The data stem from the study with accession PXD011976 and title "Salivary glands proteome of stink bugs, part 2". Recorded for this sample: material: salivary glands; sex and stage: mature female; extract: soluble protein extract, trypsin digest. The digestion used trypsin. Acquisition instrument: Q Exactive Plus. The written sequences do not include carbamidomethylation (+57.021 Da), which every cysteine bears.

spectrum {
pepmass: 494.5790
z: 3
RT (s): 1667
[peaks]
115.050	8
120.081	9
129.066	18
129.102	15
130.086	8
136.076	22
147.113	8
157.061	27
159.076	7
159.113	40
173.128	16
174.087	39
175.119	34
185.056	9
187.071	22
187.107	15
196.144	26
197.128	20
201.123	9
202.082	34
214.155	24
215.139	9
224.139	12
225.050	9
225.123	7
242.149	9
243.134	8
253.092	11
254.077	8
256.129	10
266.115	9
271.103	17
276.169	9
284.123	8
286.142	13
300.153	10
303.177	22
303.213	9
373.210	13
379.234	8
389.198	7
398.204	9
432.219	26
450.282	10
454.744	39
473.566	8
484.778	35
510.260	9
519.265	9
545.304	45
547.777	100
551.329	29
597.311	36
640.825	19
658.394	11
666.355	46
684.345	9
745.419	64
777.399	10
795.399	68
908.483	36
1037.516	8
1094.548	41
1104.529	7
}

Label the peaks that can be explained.
175.119 is y1 +R, 303.213 is y2 +K, 450.282 is y3 +F, 551.329 is y4 +T, 276.169 is y4^2, 666.355 is y5 +D, 795.399 is y6 +E, 398.204 is y6^2, 908.483 is y7 +I, 454.744 is y7^2, 1037.516 is y8 +E, 519.265 is y8^2, 1094.548 is y9 +G, 547.777 is y9^2, 597.311 is y10^2 +V, 640.825 is y11^2 +S, 684.345 is y12^2 +S, 202.082 is b2 +NS, 389.198 is y6-H2O^2, 510.260 is y8-H2O^2, 185.056 is b2-NH3, 271.103 is b3-H2O, 174.087 is a2, 159.076 is internal-GE-CO, 159.113 is internal-SV-CO, 187.071 is internal-GE, 187.107 is internal-SV, 215.139 is internal-EI-CO, 225.123 is internal-EI-H2O, 243.134 is internal-EI, 286.142 is internal-VGE, 300.153 is internal-GEI, 120.081 is immonium F

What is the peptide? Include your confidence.
1) NSSVGEIEDTFKR	99%